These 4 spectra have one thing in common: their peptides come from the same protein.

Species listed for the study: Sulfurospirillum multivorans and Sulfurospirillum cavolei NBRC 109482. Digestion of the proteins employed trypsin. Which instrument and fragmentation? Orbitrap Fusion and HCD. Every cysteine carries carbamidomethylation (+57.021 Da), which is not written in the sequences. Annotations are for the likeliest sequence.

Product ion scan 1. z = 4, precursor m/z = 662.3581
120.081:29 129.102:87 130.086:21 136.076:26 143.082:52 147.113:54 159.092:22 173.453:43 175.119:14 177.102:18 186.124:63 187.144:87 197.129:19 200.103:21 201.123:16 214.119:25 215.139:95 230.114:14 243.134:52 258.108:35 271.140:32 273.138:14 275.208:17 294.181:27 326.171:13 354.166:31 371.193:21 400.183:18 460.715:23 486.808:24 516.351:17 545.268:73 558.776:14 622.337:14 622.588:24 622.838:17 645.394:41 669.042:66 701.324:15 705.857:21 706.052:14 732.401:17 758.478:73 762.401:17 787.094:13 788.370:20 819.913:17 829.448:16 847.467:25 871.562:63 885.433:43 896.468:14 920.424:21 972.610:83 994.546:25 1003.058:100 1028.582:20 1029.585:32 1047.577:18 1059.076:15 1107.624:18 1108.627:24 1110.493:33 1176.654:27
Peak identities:
- 129.102: y1-H2O
- 130.086: y1-NH3
- 143.082: b2
- 147.113: y1
- 271.140: b3
- 275.208: y2
- 371.193: internal QEL
- 400.183: b4
- 486.808: y8(2+)
- 516.351: y4
- 645.394: y5
- 669.042: y17(3+)
- 758.478: y6
- 847.467: y14(2+)
- 871.562: y7
- 972.610: y8
- 994.546: y17-NH3(2+)
- 1003.058: y17(2+)
- 1059.076: y18-NH3(2+)
Peptide: AAQELEPTLHNQDNITLLEQIKK
Probability correct: 99%

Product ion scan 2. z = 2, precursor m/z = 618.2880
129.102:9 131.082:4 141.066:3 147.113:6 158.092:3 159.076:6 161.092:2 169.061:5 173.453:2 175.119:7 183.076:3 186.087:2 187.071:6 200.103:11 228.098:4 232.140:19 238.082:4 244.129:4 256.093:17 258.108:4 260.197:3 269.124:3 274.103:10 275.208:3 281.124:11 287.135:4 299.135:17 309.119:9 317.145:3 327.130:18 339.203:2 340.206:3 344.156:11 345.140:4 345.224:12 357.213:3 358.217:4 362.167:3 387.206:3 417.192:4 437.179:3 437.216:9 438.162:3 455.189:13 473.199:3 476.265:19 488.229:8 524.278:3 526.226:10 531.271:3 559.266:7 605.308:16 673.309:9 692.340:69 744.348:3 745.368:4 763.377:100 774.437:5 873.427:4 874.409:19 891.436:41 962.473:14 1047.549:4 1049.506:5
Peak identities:
- 158.092: y1-NH3
- 159.076: a2
- 169.061: b2-H2O
- 175.119: y1
- 187.071: b2
- 200.103: internal AQ
- 232.140: y2
- 256.093: b3-H2O
- 269.124: internal SAQ-H2O
- 274.103: b3
- 287.135: internal SAQ
- 317.145: a4
- 327.130: b4-H2O
- 344.156: internal GSAQ
- 345.140: b4
- 345.224: y3
- 437.216: y8-H2O(2+)
- 455.189: b5-H2O
- 473.199: b5
- 476.265: y4
- 526.226: b6-H2O
- 605.308: y5
- 692.340: y6
- 745.368: y7-H2O
- 763.377: y7
- 873.427: y8-H2O
- 874.409: y8-NH3
- 891.436: y8
- 962.473: y9
- 1049.506: y10
Peptide: EGSAQASEMLGR
Probability correct: 99%

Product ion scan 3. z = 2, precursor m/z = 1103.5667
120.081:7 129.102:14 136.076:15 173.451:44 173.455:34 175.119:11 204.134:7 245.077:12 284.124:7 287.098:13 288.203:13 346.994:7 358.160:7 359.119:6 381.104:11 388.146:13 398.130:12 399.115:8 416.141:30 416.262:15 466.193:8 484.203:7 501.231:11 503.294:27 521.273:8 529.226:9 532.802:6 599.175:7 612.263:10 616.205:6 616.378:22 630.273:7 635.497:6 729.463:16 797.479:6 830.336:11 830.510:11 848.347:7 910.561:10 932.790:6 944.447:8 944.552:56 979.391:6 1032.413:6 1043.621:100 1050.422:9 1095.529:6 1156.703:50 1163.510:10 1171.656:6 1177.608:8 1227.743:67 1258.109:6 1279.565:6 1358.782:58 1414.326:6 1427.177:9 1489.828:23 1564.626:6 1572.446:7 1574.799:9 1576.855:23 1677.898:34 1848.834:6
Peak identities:
- 175.119: y1
- 245.077: internal DE
- 287.098: b3
- 288.203: y2
- 358.160: internal DEI
- 359.119: internal NDE
- 388.146: a4
- 398.130: b4-H2O
- 399.115: b4-NH3
- 416.141: b4
- 416.262: y3
- 501.231: a5
- 503.294: y4
- 529.226: b5
- 612.263: b6-H2O
- 616.378: y5
- 630.273: b6
- 729.463: y6
- 830.336: b8-H2O
- 830.510: y7
- 848.347: b8
- 944.552: y8
- 979.391: b9
- 1032.413: b10-H2O
- 1043.621: y9
- 1050.422: b10
- 1156.703: y10
- 1163.510: b11
- 1227.743: y11
- 1358.782: y12
- 1489.828: y13
- 1576.855: y14
- 1677.898: y15
Peptide: GNDEITSMMAIVNTLLSQLR
Probability correct: 99%

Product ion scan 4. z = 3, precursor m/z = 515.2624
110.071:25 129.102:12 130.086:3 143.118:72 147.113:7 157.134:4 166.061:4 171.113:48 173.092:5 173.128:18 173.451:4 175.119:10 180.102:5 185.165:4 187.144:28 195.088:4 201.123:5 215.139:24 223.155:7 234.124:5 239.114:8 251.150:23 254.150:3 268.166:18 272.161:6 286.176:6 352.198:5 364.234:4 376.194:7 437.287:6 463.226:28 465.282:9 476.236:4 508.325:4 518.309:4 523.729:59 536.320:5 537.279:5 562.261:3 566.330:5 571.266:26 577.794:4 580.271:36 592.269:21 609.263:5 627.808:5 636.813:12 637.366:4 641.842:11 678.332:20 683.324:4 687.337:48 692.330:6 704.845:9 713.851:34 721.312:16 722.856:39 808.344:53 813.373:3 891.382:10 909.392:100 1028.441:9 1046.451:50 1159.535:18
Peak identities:
- 110.071: imm(H)
- 143.118: a2
- 171.113: b2
- 173.092: internal AT
- 175.119: y1
- 187.144: internal TI-CO
- 215.139: internal TI
- 223.155: internal LH-CO
- 239.114: internal HT
- 251.150: internal LH
- 254.150: b3-H2O
- 268.166: internal ATI-H2O
- 272.161: b3
- 286.176: internal ATI
- 352.198: internal LHT
- 364.234: internal ILH
- 376.194: y3
- 463.226: y4
- 465.282: internal TILH
- 523.729: y9(2+)
- 571.266: y10-H2O(2+)
- 580.271: y10(2+)
- 592.269: y5
- 627.808: y11-H2O(2+)
- 636.813: y11(2+)
- 678.332: y12-H2O(2+)
- 687.337: y12(2+)
- 713.851: y13-H2O(2+)
- 721.312: y6
- 722.856: y13(2+)
- 808.344: y7
- 891.382: y8-H2O
- 909.392: y8
- 1028.441: y9-H2O
- 1046.451: y9
- 1159.535: y10
Peptide: VATILHTSEESSNR
Probability correct: 99%

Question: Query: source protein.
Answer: Methyl-accepting chemotaxis protein (SMUL_2588, A0AA86ANV7, Sulfurospirillum multivorans).

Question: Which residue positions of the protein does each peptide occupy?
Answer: AAQELEPTLHNQDNITLLEQIKK (83-105), GNDEITSMMAIVNTLLSQLR (232-251), VATILHTSEESSNR (299-312), EGSAQASEMLGR (480-491).

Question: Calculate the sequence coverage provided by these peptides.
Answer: Residues covered: 69; residues in the protein: 533; coverage: 13%.